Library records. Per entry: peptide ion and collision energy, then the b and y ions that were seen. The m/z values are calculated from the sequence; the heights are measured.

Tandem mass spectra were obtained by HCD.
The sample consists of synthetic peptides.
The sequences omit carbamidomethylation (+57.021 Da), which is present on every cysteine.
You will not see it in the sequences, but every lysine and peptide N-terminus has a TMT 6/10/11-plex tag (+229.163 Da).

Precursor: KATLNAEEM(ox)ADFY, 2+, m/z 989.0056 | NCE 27
182.081 2 y1
329.150 5 y2
515.214 1 y4
529.342 3 b6^2+
587.428 5 b1
593.863 9 b7^2+
658.385 20 b8^2+
662.249 2 y5
731.902 27 b9^2+
759.513 2 b3
767.421 25 b10^2+
791.292 1 y6
824.934 100 b11^2+
872.597 4 b4
898.469 38 b12^2+
986.640 4 b5
1057.677 4 b6
1186.720 6 b7
1315.762 6 b8

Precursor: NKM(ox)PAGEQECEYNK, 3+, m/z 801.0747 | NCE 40
344.213 40 b1
351.239 41 b2^2+
376.276 77 y1
424.757 21 b3^2+
490.319 91 y2
508.802 7 b5^2+
537.312 5 b6^2+
601.834 10 b7^2+
653.382 100 y3
665.863 10 b8^2+
701.471 36 b2
730.384 5 b9^2+
782.425 50 y4
848.506 5 b3
874.921 3 b11^2+
942.455 65 y5
1071.498 35 y6
1199.556 17 y7
1328.599 7 y8
1385.620 16 y9
1456.658 8 y10
1553.710 20 y11

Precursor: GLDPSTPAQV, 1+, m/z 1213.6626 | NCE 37
246.145 3 y2
287.192 16 b1
317.182 1 y3
400.276 14 b2
414.235 5 y4
515.303 100 b3
612.355 2 b4
699.387 8 b5
800.435 3 b6

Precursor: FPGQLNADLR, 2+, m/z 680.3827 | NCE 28
175.119 8 y1
288.203 100 y2
377.239 38 b1
474.291 1 b2
492.267 4 y9^2+
588.310 1 y5
659.371 6 b4
701.394 1 y6
772.456 3 b5
886.474 3 y8
957.536 1 b7
983.527 33 y9
1072.562 51 b8
1185.646 2 b9

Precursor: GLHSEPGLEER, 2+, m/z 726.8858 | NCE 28
175.119 33 y1
287.192 11 b1
304.162 60 y2
377.208 2 b5^2+
400.276 28 b2
433.204 3 y3
454.245 3 b7^2+
510.787 3 b8^2+
527.252 2 y9^2+
537.335 21 b3
575.309 8 b9^2+
583.794 2 y10^2+
624.367 10 b4
639.830 8 b10^2+
700.362 99 y6
753.409 100 b5
829.405 7 y7
916.437 20 y8
1020.568 6 b8
1053.496 18 y9
1149.610 29 b9
1166.580 3 y10
1278.653 14 b10

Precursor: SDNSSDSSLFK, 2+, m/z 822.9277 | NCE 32
317.202 18 b1
376.276 93 y1
432.229 94 b2
523.344 56 y2
546.272 23 b3
633.304 15 b4
636.428 17 y3
720.336 13 b5
723.460 18 y4
810.492 85 y5
835.363 100 b6
922.395 16 b7
925.519 13 y6
1009.427 26 b8
1012.551 10 y7
1099.583 17 y8
1122.511 34 b9
1213.626 36 y9
1269.580 21 b10
1328.653 9 y10

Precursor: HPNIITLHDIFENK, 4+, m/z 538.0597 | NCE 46
184.118 3 b1^2+
232.645 2 b2^2+
289.666 64 b3^2+
346.208 30 b4^2+
367.229 100 b1
376.276 24 y1
385.899 1 b8^3+
402.750 6 b5^2+
424.242 5 b9^3+
453.274 7 b6^2+
464.282 1 b2
490.319 34 y2
509.816 1 b7^2+
566.303 2 y7^2+
578.325 22 b3
619.361 22 y3
635.859 4 b9^2+
691.409 11 b4
692.401 4 b10^2+
766.430 21 y4
804.493 4 b5
879.514 6 y5
905.541 4 b6
994.541 6 y6
1018.625 2 b7
1131.600 1 y7

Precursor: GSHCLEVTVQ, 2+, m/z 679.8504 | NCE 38
147.076 24 y1
246.145 7 y2
347.193 16 y3
374.224 3 b2
392.702 37 b5^2+
457.224 100 b6^2+
506.758 13 b7^2+
511.283 22 b3
557.282 3 b8^2+
606.816 1 b9^2+
671.313 14 b4
784.397 8 b5
913.440 19 b6
1012.508 5 b7
1113.556 2 b8

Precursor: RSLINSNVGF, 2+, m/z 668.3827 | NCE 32
166.086 8 y1
223.108 9 y2
322.176 2 y3
386.271 2 b1
407.261 5 b5^2+
450.777 10 b6^2+
473.303 1 b2
507.798 100 b7^2+
557.333 26 b8^2+
585.843 26 b9^2+
699.471 5 b4
813.514 6 b5
900.546 5 b6
1014.589 30 b7
1113.658 3 b8
1170.679 3 b9

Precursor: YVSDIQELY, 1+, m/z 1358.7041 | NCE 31
393.234 24 b1
492.302 21 b2
579.334 10 b3
694.361 100 b4
807.445 31 b5
935.504 38 b6
1064.546 53 b7
1177.630 23 b8

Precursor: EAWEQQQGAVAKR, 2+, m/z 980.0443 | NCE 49
175.119 27 y1
359.213 100 b1
430.250 62 b2
532.377 3 y2
603.414 3 y3
616.329 16 b3
702.482 2 y4
745.372 15 b4
773.519 1 y5
830.541 3 y6
873.430 6 b5
958.600 1 y7
1001.489 2 b6
1186.569 1 b8
1214.717 1 y9

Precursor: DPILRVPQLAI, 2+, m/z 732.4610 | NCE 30
203.139 5 y2
316.223 1 y3
345.197 100 b1
412.763 6 b5^2+
462.297 6 b6^2+
541.334 11 y5
555.334 5 b3
574.853 12 b8^2+
631.395 29 b9^2+
640.403 3 y6
666.914 51 b10^2+
668.418 4 b4
796.504 3 y7
824.519 4 b5
909.588 3 y8
923.588 5 b6
1119.725 69 y10